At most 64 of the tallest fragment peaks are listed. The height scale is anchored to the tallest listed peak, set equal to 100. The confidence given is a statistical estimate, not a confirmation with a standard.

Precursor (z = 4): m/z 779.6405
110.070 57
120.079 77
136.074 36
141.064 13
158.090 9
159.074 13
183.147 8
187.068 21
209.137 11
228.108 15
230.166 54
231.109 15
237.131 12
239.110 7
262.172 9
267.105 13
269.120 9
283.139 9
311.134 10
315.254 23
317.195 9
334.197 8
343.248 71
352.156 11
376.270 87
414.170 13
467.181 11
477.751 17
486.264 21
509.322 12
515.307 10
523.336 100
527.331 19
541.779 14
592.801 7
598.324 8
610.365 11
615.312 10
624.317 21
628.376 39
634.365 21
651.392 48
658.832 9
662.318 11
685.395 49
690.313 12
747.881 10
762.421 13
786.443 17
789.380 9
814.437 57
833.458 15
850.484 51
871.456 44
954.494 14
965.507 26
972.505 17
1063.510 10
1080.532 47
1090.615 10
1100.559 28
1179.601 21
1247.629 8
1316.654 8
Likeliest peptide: (tmt)-LPSTGEGTQFYLFEHVDN(deam)AQQFK(tmt)
Reliability: 0.98
Other possibilities: none
Chemical formula: C137[13C]8H213N31[15N]2O43; Calculated mass: 3114.5704 Da; Precursor error: -12.0 ppm; From protein: Heme oxygenase 2 (Hmox2, O70252); Observed mass: 3114.533 Da; Order not shown by the fragments: P2-S3, Y11-E14, A19-Q20
Ions assigned:
| m/z | ion |
|---|---|
| 110.070 | imm H |
| 120.079 | imm F |
| 136.074 | imm Y |
| 141.064 | int TG-18 |
| 159.074 | int TG |
| 187.068 | int GE |
| 209.137 | int HV-28 |
| 230.166 | tag ion |
| 237.131 | int HV |
| 239.110 | int EH-28 |
| 262.172 | y2(2+) |
| 267.105 | int EH |
| 283.139 | int FY-28 |
| 311.134 | int FY |
| 315.254 | a1 |
| 343.248 | b1 |
| 352.156 | int HVD |
| 376.270 | y1 |
| 414.170 | int FEH |
| 467.181 | int HVDN(deam) |
| 509.322 | b3-18 |
| 523.336 | y2 |
| 527.331 | b3 |
| 610.365 | b4-18 |
| 628.376 | b4 |
| 634.365 | y3-17 |
| 651.392 | y3 |
| 658.832 | y9(2+) |
| 685.395 | b5 |
| 762.421 | y4-17 |
| 786.443 | a6 |
| 814.437 | b6 |
| 833.458 | y5-17 |
| 850.484 | y5 |
| 871.456 | b7 |
| 954.494 | b8-18 |
| 965.507 | y6 |
| 972.505 | b8 |
| 1063.510 | y7-17 |
| 1080.532 | y7 |
| 1100.559 | b9 |
| 1179.601 | y8 |
| 1247.629 | b10 |
| 1316.654 | y9 |

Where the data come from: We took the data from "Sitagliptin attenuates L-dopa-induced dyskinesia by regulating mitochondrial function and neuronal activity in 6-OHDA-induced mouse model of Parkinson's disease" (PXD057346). Sample organism: Mus musculus. Sample details: run type: fraction series; material: striatum; mixed conditions: vehicle + L-dopa and sitagliptin + L-dopa; fraction: fraction 03. Cleavage enzyme: trypsin. Precursors were fragmented using HCD; instrument: Orbitrap Exploris 240.